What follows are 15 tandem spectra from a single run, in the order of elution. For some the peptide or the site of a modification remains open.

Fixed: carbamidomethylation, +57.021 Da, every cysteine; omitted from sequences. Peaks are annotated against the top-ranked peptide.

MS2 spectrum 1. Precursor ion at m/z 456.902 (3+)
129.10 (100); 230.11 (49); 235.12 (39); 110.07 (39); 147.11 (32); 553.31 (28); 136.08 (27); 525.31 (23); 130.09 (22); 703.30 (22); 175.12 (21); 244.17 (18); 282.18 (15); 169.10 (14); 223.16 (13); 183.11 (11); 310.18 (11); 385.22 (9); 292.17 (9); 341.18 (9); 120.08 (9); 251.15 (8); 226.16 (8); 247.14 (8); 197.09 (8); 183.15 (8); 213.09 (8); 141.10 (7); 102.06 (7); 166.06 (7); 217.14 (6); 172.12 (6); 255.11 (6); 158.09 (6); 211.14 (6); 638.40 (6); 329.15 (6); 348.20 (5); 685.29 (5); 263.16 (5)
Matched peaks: 102.06 -> immonium E; 158.09 -> y1-NH3; 175.12 -> y1; 385.22 -> b3; 525.31 -> a5; 553.31 -> b5; 685.29 -> y6-H2O; 703.30 -> y6
Sequence: LDRPAIES[Dehydrated]SNER - 0.10; LDRPAIESSNE[Dehydrated]R - 0.10; LDRPAIE[Dehydrated]SSNER - 0.10; LDRPAIESS[Dehydrated]NER - 0.10; something unlisted - 0.60
Measured neutral mass: 1367.684 Da

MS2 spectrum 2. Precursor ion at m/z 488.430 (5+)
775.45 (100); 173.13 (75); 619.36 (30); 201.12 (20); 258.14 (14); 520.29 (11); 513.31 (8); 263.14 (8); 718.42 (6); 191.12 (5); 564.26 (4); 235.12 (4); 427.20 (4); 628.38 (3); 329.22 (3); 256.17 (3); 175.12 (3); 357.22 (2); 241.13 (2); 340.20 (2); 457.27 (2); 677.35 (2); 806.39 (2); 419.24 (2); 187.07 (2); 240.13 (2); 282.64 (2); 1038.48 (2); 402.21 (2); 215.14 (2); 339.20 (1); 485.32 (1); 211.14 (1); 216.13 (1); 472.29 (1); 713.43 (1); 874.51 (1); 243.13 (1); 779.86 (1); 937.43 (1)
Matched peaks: 175.12 -> y1; 191.12 -> a2; 282.64 -> y4^2; 427.20 -> y3; 564.26 -> y4; 677.35 -> y5; 806.39 -> y6; 937.43 -> y7; 1038.48 -> y8
Sequence: AFDALEPHFDKETMEIHHDR - 0.90
Measured neutral mass: 2437.114 Da

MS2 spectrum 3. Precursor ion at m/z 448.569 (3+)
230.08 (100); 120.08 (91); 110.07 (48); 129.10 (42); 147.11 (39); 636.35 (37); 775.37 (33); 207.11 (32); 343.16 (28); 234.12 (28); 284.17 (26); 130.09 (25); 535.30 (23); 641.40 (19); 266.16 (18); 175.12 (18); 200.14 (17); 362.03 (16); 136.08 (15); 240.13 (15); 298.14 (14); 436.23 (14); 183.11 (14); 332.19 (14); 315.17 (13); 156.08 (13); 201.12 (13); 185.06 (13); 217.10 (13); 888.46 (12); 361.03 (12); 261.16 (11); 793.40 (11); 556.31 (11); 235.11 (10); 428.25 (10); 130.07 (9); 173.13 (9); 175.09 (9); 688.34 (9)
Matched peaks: 110.07 -> immonium H; 120.08 -> immonium F; 129.10 -> y1-H2O; 130.09 -> y1-NH3; 147.11 -> y1; 201.12 -> a2; 266.16 -> y2-H2O; 284.17 -> y2; 315.17 -> a3; 343.16 -> b3; 428.25 -> int. NIIS; 688.34 -> y5; 775.37 -> y6; 888.46 -> y7
Sequence: LN[Deamidated]NIISFEQHK - 0.60; LNN[Deamidated]IISFEQHK - 0.35
Measured neutral mass: 1342.685 Da

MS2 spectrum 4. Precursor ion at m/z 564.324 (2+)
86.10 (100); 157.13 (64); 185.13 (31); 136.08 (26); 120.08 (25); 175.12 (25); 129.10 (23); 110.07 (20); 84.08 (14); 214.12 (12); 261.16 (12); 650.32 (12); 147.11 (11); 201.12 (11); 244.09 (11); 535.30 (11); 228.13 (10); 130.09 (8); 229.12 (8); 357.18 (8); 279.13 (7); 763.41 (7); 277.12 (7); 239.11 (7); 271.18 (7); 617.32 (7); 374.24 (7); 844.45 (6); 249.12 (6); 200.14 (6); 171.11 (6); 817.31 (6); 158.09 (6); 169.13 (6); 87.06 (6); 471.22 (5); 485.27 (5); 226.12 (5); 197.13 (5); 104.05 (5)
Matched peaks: 84.08 -> immonium K-NH3; 86.10 -> immonium L/I; 87.06 -> immonium N; 129.10 -> y1-H2O; 130.09 -> y1-NH3; 147.11 -> y1; 157.13 -> a2; 185.13 -> b2; 200.14 -> int. NL-CO; 201.12 -> int. LD-CO; 214.12 -> int. VN; 228.13 -> int. NL; 229.12 -> int. LD; 244.09 -> int. DQ; 261.16 -> y2; 357.18 -> int. LDQ; 374.24 -> y3; 471.22 -> int. NLDQ; 485.27 -> y4-NH3; 617.32 -> y5; 844.45 -> y7
Sequence: AIVNLDQLNK - 0.99
Measured neutral mass: 1126.633 Da

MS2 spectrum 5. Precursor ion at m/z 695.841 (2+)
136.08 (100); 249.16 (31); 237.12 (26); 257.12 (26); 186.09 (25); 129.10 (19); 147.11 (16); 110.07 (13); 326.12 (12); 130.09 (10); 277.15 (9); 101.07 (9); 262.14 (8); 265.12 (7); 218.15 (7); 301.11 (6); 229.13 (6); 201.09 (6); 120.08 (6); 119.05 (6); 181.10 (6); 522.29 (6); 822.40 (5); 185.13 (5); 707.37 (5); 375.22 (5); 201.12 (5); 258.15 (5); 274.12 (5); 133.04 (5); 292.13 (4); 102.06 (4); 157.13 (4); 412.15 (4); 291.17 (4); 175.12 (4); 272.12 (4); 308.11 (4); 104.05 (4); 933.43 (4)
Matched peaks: 101.07 -> immonium Q; 120.08 -> immonium F; 129.10 -> y1-H2O; 130.09 -> y1-NH3; 136.08 -> immonium Y; 147.11 -> y1; 186.09 -> int. GQ; 249.16 -> a2; 262.14 -> y2; 277.15 -> b2; 292.13 -> int. YQ; 301.11 -> int. QDG; 375.22 -> y3; 522.29 -> y4; 707.37 -> y6; 822.40 -> y7; 933.43 -> y8-NH3
Sequence: YLYQDGQFLDK selected as M+1 - 0.99
Measured neutral mass: 1389.667 Da (M+1 peak)

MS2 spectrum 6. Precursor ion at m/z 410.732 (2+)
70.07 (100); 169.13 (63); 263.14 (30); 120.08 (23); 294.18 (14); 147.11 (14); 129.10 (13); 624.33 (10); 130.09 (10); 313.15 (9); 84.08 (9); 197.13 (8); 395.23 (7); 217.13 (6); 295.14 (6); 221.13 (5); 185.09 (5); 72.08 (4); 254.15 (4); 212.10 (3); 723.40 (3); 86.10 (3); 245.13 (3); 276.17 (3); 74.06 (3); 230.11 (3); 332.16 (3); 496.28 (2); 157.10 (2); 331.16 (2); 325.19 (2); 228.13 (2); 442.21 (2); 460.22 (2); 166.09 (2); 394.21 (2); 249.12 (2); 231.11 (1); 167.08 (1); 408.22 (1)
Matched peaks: 70.07 -> immonium P; 72.08 -> immonium V; 74.06 -> immonium T; 84.08 -> immonium K-NH3; 120.08 -> immonium F; 129.10 -> y1-H2O; 130.09 -> y1-NH3; 147.11 -> y1; 157.10 -> int. VG; 169.13 -> a2; 197.13 -> b2; 212.10 -> int. GAT-H2O; 221.13 -> int. TF-CO; 228.13 -> int. VGA; 230.11 -> int. GAT; 231.11 -> int. TF-H2O; 249.12 -> int. TF; 254.15 -> b3; 276.17 -> y2-H2O; 294.18 -> y2; 325.19 -> b4; 331.16 -> int. GATT; 395.23 -> y3; 408.22 -> b5-H2O; 496.28 -> y4; 624.33 -> y6; 723.40 -> y7
Sequence: PVGATTFK - 0.99
Measured neutral mass: 819.449 Da

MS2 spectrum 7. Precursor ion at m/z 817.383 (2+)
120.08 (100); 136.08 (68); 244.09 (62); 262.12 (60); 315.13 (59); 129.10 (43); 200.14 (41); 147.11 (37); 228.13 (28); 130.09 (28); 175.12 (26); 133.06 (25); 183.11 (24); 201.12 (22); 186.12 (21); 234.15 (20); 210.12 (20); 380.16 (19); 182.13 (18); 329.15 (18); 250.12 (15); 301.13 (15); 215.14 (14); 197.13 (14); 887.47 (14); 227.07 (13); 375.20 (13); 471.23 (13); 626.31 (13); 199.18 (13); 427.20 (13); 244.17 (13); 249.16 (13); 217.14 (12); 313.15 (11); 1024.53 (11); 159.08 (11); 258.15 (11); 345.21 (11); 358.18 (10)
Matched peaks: 120.08 -> immonium F; 129.10 -> y1-H2O; 130.09 -> y1-NH3; 136.08 -> immonium Y; 147.11 -> y1; 183.11 -> int. LS-H2O; 201.12 -> int. LS; 227.07 -> b2-NH3; 234.15 -> y2; 244.09 -> b2; 258.15 -> int. LSG; 301.13 -> int. YH; 315.13 -> b3; 626.31 -> y6
Sequence: DQAMYHFLSGFTSK selected as M+2 - 0.80; something unlisted - 0.20
Measured neutral mass: 1632.751 Da (M+2 peak)

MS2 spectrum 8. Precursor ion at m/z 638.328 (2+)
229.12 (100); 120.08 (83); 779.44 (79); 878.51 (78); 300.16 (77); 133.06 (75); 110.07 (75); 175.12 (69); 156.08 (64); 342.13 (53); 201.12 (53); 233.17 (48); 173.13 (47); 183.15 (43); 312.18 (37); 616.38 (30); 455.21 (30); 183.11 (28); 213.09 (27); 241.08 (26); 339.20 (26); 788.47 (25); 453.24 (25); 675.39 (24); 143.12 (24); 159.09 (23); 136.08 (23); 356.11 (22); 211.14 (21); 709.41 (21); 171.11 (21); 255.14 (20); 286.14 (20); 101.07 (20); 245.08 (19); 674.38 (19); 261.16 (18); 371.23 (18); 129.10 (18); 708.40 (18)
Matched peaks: 120.08 -> immonium F; 133.06 -> y1; 233.17 -> a2; 261.16 -> b2; 674.38 -> y6
Sequence: FIEPDEIVTVN - 0.40; something unlisted - 0.60
Measured neutral mass: 1274.641 Da

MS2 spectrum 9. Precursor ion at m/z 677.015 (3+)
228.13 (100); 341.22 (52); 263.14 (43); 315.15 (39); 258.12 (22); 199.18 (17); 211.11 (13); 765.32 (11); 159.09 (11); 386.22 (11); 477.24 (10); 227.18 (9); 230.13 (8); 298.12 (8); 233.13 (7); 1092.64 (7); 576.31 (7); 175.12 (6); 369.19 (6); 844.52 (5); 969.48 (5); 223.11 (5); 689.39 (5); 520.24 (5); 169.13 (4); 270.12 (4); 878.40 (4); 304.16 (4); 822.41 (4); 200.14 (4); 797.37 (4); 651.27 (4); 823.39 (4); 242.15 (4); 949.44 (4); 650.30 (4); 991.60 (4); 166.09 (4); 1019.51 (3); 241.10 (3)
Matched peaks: 304.16 -> y5^2; 650.30 -> b5; 797.37 -> b6; 823.39 -> y7; 1019.51 -> y9
Sequence: HEHFVFVIPVSETLDMK selected as M+1 - 0.45; something unlisted - 0.55
Measured neutral mass: 2028.023 Da (M+1 peak)

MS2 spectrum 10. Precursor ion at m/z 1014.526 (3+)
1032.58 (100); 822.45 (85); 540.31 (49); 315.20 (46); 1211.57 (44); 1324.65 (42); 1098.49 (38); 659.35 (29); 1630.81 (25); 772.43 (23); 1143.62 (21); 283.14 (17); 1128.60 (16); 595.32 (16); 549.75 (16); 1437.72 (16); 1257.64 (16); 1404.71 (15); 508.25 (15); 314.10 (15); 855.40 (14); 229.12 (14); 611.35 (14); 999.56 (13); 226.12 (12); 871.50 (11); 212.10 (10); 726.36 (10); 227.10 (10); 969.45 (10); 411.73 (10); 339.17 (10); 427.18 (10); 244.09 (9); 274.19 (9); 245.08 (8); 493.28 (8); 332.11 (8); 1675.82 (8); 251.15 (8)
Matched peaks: 339.17 -> b3-H2O; 1257.64 -> y22^2
Sequence: ELNGLKDSHHLMTHGEGRDILEGNVIR selected as M+1 - 0.20; TLYFSTQQ[Deamidated]EVDGIYIKDGFIVYKGVR selected as M+1 - 0.15; TLYFSTQ[Deamidated]QEVDGIYIKDGFIVYKGVR selected as M+1 - 0.15; TLYFSTQQEVDGIYIKDGFIVYKGVR selected as M+2 - 0.05; something unlisted - 0.45
Measured neutral mass: 3040.556 Da (M+1 peak)

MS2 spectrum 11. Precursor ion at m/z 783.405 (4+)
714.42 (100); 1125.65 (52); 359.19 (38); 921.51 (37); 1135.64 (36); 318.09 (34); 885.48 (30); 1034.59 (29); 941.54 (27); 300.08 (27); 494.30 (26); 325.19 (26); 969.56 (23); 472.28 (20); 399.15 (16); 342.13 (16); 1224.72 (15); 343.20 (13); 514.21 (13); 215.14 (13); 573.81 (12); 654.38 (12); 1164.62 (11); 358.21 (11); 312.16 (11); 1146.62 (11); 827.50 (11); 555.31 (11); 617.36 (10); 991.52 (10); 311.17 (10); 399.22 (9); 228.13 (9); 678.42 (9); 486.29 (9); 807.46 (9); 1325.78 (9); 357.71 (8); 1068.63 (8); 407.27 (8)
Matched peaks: 228.13 -> b2; 300.08 -> int. DSD-H2O; 318.09 -> int. DSD; 325.19 -> int. QTL-H2O; 343.20 -> int. QTL; 407.27 -> y3; 494.30 -> y4; 678.42 -> y6; 807.46 -> y7; 921.51 -> y8; 1034.59 -> y9; 1135.64 -> y10
Sequence: VQAFQTLFQLEMKDSDLTINEAISFIK selected as M+1 - 0.90
Measured neutral mass: 3129.591 Da (M+1 peak)

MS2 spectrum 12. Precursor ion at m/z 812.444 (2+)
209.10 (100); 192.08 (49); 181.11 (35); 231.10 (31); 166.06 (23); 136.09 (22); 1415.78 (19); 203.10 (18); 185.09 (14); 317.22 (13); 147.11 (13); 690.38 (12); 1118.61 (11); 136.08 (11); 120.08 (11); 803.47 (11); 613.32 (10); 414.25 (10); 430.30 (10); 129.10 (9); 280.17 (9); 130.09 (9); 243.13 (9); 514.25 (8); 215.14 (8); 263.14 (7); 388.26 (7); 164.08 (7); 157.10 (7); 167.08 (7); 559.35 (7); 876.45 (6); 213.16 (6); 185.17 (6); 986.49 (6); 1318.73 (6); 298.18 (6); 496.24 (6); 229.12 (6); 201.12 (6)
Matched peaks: 414.25 -> y4
Sequence: AGLGMT[Dehydrated]DGILSLVPAAR - 0.15; VGSVYRGEQM[Oxidation]KLLK - 0.15; AGLGMTD[Dehydrated]GILSLVPAAR - 0.15; AGLGMTDGILS[Dehydrated]LVPAAR - 0.10; something unlisted - 0.45
Measured neutral mass: 1622.873 Da

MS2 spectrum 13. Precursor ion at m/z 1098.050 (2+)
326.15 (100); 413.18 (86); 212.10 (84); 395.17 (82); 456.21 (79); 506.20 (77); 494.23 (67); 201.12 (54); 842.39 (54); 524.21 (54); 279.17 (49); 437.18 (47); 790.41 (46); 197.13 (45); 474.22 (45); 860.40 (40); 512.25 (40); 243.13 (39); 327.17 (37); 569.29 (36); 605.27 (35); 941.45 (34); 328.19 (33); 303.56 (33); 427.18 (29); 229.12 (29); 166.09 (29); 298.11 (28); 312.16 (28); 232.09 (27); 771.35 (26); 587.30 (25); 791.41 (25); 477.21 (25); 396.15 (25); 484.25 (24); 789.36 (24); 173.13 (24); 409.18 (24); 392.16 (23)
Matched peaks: 166.09 -> y1; 232.09 -> b3; 279.17 -> y2; 326.15 -> int. PNN; 327.17 -> b4-H2O; 413.18 -> int. PNNS; 456.21 -> b5-H2O; 474.22 -> b5; 512.25 -> int. PNNSV; 569.29 -> b6-H2O; 587.30 -> b6; 771.35 -> b8-H2O; 789.36 -> b8; 790.41 -> y7; 842.39 -> b9-H2O; 860.40 -> b9; 941.45 -> b10-H2O
Sequence: SGSIELSDAVFGIEPNNSVLF - 0.90
Measured neutral mass: 2194.085 Da

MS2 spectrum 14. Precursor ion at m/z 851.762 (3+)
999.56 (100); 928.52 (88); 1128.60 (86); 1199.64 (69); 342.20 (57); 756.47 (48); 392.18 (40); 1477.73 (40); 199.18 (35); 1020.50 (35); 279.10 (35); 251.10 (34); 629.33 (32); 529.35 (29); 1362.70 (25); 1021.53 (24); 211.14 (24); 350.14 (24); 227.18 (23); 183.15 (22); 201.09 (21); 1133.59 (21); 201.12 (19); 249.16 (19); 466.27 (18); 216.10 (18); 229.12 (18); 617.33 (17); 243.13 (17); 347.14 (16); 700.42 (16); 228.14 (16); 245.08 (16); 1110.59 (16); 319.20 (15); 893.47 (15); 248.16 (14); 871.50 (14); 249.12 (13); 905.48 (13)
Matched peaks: 201.12 -> b2; 248.16 -> y2; 319.20 -> y3; 466.27 -> y4; 629.33 -> y5; 905.48 -> y7; 1020.50 -> y8; 1133.59 -> y9
Sequence: ISAGMPIYTEENLIDYIYFATK selected as M+1 - 0.90
Measured neutral mass: 2552.264 Da (M+1 peak)

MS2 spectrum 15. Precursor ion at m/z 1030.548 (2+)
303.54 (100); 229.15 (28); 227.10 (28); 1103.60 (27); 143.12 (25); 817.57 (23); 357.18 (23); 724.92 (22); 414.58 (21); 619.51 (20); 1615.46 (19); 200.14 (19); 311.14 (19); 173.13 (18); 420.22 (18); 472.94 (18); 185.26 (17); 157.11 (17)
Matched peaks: 200.14 -> a2; 357.18 -> b3; 420.22 -> y4; 1103.60 -> y11
Sequence: NIEAGGSLTILATALVDTGSR selected as M+1 - 0.35; N[Deamidated]IEAGGSLTILATALVDTGSR - 0.25; something unlisted - 0.40
Measured neutral mass: 2059.081 Da (M+1 peak)

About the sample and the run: The sample was sourced from Staphylococcus aureus. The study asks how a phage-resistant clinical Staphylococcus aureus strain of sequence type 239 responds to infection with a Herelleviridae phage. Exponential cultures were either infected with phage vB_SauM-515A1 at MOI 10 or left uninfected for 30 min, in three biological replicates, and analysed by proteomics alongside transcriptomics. Sample details: strain: SA191REV (sequence type 239); material: cells; medium: LB. Proteolysis was carried out with trypsin. Recorded on Q Exactive HF.